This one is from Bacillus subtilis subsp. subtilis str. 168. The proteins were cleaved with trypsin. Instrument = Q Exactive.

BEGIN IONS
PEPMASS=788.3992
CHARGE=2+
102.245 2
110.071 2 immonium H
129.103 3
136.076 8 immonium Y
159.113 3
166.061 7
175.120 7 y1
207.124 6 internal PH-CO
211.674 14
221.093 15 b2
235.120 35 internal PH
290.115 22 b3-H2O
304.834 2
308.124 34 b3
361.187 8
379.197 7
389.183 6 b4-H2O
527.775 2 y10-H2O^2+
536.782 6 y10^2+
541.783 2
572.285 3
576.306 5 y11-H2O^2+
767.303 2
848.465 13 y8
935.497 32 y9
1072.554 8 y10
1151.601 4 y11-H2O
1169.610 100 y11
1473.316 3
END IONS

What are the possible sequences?
1. YGSVPHSGFGLGLER, almost certain